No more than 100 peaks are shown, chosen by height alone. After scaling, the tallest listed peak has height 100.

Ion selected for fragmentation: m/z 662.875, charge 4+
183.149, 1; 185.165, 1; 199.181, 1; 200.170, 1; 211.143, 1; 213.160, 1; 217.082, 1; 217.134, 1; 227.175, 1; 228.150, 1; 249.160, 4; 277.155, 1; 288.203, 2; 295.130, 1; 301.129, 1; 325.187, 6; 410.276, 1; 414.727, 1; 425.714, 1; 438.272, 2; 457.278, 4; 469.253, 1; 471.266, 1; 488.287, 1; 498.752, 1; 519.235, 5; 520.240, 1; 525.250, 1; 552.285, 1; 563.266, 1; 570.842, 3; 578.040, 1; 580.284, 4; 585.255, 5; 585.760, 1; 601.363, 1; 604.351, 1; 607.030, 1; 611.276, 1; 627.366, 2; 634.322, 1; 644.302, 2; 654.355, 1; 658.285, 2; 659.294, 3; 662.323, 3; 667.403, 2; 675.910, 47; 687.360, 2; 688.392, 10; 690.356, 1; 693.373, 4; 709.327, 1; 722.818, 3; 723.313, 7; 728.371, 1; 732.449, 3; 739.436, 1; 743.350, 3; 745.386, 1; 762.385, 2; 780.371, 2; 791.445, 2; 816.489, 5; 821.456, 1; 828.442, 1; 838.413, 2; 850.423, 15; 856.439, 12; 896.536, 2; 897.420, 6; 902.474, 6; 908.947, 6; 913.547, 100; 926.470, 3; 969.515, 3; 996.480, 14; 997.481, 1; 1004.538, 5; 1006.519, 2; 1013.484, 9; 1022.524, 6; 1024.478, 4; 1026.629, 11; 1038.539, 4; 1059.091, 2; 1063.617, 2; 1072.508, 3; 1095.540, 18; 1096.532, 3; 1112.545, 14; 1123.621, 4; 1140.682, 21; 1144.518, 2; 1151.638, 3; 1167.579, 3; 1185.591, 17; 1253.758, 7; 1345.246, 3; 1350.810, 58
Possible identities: {"LYLSHNQLSEIPLNLPKSLAELR": 0.99}
Calculated monoisotopic mass: 2647.4697 Da
Matched intensity: 61%
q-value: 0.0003
From protein: Asporin (Aspn, Q99MQ4)
Location: 148-170
Protein's organism: Mus musculus
Peak labels: 183.149 IP-CO internal, 211.143 IP internal, 217.082 SE internal, 249.160 a2, 277.155 b2, 288.203 y2, 325.187 PLN internal, 438.272 IPLN internal, 457.278 y8++, 488.287 y4, 570.842 y10++, 601.363 y5, 654.355 b17+++, 667.403 y12-NH3++, 675.910 y12++, 688.392 y6, 728.371 b6, 732.449 y13++, 791.445 y21+++, 816.489 y7, 838.413 b7-H2O, 856.439 b7, 896.536 y8-NH3, 913.547 y8, 969.515 b8, 1026.629 y9, 1038.539 b9-H2O, 1140.682 y10, 1167.579 b10-H2O, 1185.591 b10, 1253.758 y11, 1350.810 y12

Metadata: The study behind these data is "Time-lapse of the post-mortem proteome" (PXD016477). The sample is from Mus musculus. This study follows the proteome of the mouse mandible (dentary) through post-mortem time to see which cellular pathways persist or change after death. Dentaries from adult male mice kept at 21 °C after death were collected at 1, 3, 6, 24, 96, 168 and 720 h post-mortem, with three or four dentaries per time point, and compared by label-free spectral counting. Experimental condition: strain: CBB6F1; material: mandible (dentary); genotype: wild type; treatment: post-mortem at 21 °C; time: 24 h post-mortem. enzyme=trypsin. These spectra were measured on Q Exactive.